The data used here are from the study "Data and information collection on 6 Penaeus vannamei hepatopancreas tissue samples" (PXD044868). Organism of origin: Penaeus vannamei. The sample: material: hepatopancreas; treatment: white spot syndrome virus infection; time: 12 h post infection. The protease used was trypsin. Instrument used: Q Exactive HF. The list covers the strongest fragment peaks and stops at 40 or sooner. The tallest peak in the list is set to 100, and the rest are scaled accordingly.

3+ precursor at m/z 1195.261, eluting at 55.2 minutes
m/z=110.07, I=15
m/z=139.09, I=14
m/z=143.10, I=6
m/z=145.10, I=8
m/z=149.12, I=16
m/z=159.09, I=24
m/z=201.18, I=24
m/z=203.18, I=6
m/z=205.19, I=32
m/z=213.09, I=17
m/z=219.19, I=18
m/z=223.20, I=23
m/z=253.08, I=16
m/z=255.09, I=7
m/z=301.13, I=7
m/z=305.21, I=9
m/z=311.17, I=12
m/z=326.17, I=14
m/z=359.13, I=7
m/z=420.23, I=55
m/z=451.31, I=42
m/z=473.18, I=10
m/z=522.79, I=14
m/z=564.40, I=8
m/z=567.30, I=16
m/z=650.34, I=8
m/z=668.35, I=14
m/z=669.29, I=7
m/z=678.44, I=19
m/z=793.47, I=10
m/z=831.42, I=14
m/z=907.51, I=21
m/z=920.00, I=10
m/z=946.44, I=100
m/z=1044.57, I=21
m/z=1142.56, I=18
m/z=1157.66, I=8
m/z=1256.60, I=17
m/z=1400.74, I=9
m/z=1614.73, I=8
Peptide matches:
1. (+304.21)-DFTYDPVNWGDMPDLINELHNDNIK(+304.21) (very high, 99%)
Formula: C146[13C]14H239N39[15N]2O50S
Matched intensity: 74%
Cleavages seen: 17 of 24
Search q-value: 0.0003
Protein: Alpha glucosidase (C7M84_017722, A0A423SJF6)
Position in protein: 354-378
Neutral mass: 3582.761 Da
Assigned peaks:
110.07 → imm(H)
159.09 → imm(W)
213.09 → int. DP
301.13 → int. NW
311.17 → int. PVN
326.17 → int. PDL
359.13 → int. WGD
420.23 → b1
451.31 → y1
473.18 → int. NWGD
522.79 → y6^2
564.40 → y2
567.30 → b2
650.34 → b3-18
668.35 → b3
678.44 → y3
793.47 → y4
831.42 → b4
907.51 → y5
920.00 → y13^2
946.44 → b5
1044.57 → y6
1142.56 → b7
1157.66 → y7
1256.60 → b8
1400.74 → y9
1614.73 → b11